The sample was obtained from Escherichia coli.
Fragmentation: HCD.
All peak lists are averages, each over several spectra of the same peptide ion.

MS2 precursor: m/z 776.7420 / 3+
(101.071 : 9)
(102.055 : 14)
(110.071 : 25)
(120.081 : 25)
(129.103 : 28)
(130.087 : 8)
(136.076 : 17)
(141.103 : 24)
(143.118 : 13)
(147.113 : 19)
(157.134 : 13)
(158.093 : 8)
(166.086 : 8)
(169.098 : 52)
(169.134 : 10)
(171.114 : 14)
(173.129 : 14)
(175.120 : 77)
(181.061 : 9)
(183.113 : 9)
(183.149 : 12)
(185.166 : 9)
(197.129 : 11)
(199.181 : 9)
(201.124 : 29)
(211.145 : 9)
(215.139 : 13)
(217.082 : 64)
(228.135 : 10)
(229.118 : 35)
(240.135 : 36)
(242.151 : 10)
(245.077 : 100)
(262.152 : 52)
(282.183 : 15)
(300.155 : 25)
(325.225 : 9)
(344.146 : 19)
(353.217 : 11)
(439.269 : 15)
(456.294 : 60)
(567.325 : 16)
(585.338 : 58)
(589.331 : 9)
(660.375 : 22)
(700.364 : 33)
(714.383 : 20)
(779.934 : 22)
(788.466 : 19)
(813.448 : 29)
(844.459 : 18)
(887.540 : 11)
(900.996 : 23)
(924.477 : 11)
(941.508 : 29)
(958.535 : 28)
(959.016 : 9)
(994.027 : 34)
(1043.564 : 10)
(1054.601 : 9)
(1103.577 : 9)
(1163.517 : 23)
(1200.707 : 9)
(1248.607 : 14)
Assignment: APAIVM(ox)DDADLELAVKAIVDSR (prob. 0.75) / APAIVM(ox)DDADIELAVKAIVDSR (prob. 0.20)
Matched peaks under the best match: 175.120 [y1]; 169.098 [b2]; 262.152 [y2]; 240.135 [b3]; 300.155 [int. ADL]; 141.103 [a2]; 660.375 [y6]; 788.466 [y7]; 282.183 [int. PAI]; 102.055 [immonium E]; 887.540 [y8]; 353.217 [b4]; 589.331 [y5]; 325.225 [a4]; 1200.707 [y11]; 158.093 [y1-NH3]